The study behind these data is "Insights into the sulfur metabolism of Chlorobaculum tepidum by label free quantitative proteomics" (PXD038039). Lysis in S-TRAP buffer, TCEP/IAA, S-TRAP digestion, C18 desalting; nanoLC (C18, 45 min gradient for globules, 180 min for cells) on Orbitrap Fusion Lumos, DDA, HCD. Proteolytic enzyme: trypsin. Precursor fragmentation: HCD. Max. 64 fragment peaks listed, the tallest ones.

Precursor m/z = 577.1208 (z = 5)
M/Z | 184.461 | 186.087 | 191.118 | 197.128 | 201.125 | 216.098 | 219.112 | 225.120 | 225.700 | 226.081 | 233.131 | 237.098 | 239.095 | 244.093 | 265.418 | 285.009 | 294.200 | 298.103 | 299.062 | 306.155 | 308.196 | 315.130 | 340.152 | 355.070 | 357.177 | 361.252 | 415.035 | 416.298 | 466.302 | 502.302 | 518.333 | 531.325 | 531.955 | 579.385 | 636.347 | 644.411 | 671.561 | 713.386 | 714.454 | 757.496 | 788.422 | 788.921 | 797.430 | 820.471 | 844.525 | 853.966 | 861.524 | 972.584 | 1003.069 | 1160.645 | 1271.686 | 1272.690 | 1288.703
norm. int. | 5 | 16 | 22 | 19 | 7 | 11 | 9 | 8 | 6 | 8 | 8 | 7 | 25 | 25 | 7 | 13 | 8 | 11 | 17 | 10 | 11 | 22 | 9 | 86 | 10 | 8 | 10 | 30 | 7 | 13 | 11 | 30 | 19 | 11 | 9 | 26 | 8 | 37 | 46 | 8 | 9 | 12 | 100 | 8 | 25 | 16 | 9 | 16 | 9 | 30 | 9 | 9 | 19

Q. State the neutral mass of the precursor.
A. Using (m/z − 1.00728) × 5, the mass is 2880.568 Da.

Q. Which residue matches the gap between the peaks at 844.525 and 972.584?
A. Observed difference: 128.059. Matching residue: glutamine (Q). Residue mass: 128.059.

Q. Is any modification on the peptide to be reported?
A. None.

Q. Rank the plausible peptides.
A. YKLLPVFANELPAHQGMQSLIDKIR 99%

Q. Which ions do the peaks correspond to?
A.
186.087,AN internal
191.118,FA-CO internal
197.128,PV internal
201.125,SL internal
216.098,QS internal
219.112,FA internal
226.081,NE-H2O internal
244.093,NE internal
306.155,PAH internal
308.196,b5 2+
315.130,ANE internal
357.177,NEL internal
416.298,y3
518.333,b4
531.325,y4
644.411,y5
713.386,y12 2+
714.454,b6
757.496,y6
788.422,y14-H2O 2+
788.921,y14-H2O 2+ isotope
844.525,y7
853.966,y15 2+
861.524,b7
972.584,y8
1160.645,y10
1288.703,y11

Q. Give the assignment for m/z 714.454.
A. m/z: 714.454 | Ion: b6 | Description: the first 6 residues (YKLLPV), charge 1+

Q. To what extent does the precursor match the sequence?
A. The mass error is -0.3 ppm, as the calculated m/z is 577.1210.